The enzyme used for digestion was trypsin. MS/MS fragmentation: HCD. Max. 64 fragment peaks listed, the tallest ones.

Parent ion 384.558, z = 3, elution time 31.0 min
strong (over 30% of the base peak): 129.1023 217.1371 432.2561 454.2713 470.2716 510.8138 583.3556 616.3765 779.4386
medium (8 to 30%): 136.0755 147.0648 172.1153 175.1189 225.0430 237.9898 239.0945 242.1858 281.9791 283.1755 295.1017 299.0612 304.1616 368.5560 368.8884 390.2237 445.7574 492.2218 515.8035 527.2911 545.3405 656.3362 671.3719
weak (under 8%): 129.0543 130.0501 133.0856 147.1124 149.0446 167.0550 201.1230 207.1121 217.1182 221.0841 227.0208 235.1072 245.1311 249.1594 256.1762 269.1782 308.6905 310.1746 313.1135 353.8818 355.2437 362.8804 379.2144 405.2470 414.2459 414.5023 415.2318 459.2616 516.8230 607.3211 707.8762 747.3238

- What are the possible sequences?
  MLKYALKER (high)

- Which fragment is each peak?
  779.4386 (y6), 454.2713 (y7 2+), 510.8138 (y8 2+), 616.3765 (y5), 217.1371 (a2), 432.2561 (y3), 175.1189 (y1), 304.1616 (y2), 545.3405 (y4), 136.0755 (imm Y), 390.2237 (y6 2+), 445.7574 (y7-NH3 2+), 242.1858 (int. LK), 308.6905 (y5 2+), 415.2318 (y3-NH3), 607.3211 (b5), 245.1311 (b2), 405.2470 (int. LKY), 235.1072 (int. YA), 207.1121 (int. YA-CO), 414.2459 (y3-H2O)